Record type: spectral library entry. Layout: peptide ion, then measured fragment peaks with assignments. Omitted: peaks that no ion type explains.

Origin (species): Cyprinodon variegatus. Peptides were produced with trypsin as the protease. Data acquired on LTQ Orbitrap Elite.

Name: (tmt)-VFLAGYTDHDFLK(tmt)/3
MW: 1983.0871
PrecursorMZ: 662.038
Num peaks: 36
110.0713 100 Imm-H
120.0810 12 Imm-F
136.0758 55 Imm-Y
193.0971 6 internal GY-CO
221.0927 3 internal GY
225.0980 10 internal DH-CO
230.1704 64 whole tag
233.1650 9 internal FL-CO
253.0932 36 internal DH
261.1599 5 internal FL
301.2440 27 a1
329.2388 43 b1
354.1398 3 internal TDH
368.1201 13 internal DHD
376.2758 48 y1
400.1603 3 internal HDF
448.3129 7 a2
469.1684 5 internal TDHD
476.3071 56 b2
489.3596 33 y2
513.2445 3 internal HDFL
561.3954 14 a3
589.3909 55 b3
632.4307 4 a4
636.4276 49 y3
660.4280 40 b4
717.4498 78 b5
751.4546 44 y4
852.5190 16 a6
880.5132 16 b6
888.5143 7 y5
981.5514 6 b7
1003.5360 4 y6
1078.5692 3 b8-H2O
1096.5858 33 b8
1348.6711 22 b10
Probability: 0.99